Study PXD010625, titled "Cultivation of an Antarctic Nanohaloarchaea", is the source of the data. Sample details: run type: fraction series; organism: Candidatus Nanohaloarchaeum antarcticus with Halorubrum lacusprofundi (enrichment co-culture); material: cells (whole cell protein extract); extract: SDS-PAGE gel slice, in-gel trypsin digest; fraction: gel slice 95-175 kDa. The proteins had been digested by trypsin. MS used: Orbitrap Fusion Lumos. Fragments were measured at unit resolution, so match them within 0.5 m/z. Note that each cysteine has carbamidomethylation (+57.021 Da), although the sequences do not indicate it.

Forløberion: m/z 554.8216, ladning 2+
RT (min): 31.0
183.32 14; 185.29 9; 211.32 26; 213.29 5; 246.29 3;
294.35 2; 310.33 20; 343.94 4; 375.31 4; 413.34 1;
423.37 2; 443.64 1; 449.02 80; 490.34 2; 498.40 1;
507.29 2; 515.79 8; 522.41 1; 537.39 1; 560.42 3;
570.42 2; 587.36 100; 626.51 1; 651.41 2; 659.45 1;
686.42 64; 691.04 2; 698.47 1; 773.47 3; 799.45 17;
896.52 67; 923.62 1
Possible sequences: {"KSKENVLYK": "fairly confident"}
Error: -0.1 ppm | Share of listed intensity explained: 46% | Cleavages seen: 3 of 8 | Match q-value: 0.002 | Measured neutral mass: 1107.629 Da | Residues the ladder does not order: K1-N5, Y8-K9
Explained peaks: 294.35 is b5++ | 310.33 is y2 | 343.94 is b6++ | 587.36 is b5 | 686.42 is b6 | 799.45 is b7